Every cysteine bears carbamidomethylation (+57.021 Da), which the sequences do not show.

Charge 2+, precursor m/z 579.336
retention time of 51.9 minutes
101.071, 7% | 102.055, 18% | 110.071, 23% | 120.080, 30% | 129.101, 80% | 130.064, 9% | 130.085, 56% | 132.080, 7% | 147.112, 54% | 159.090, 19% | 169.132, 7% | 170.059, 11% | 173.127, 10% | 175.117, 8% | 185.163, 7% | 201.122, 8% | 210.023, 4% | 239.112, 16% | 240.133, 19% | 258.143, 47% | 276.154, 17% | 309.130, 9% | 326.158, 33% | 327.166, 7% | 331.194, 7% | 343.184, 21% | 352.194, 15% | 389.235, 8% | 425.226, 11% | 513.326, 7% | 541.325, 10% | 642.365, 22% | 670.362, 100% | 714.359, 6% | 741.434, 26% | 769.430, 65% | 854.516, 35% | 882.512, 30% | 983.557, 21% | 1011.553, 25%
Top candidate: WRVVEVLEK
Match confidence: 99%
Formula: C54H88N14O14
Theoretical neutral mass: 1156.6604 Da
Matched intensity: 77%
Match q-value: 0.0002
Protein match: Small ribosomal subunit protein uS17 (rpsQ, Q9L0D1)
Organism: Streptomyces coelicolor
Matched peaks:
| m/z | ion |
|---|---|
| 147.112 | y1 |
| 276.154 | y2 |
| 389.235 | y3 |
| 343.184 | b2 |
| 541.325 | b4 |
| 670.362 | b5 |
| 769.430 | b6 |
| 882.512 | b7 |
| 1011.553 | b8 |
| 129.101 | y1-H2O |
| 130.085 | y1-NH3 |
| 258.143 | y2-H2O |
| 326.158 | b2-NH3 |
| 425.226 | b3-NH3 |
| 513.326 | a4 |
| 642.365 | a5 |
| 741.434 | a6 |
| 854.516 | a7 |
| 983.557 | a8 |
| 102.055 | imm. E |
| 159.090 | imm. W |

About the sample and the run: The sample is from Streptomyces coelicolor A3(2). The sample: strain: A3(2); material: 70S ribosome fraction; genotype: wild type; treatment: untreated. The peptides result from digestion with trypsin. Instrument and fragmentation method: Q Exactive, HCD.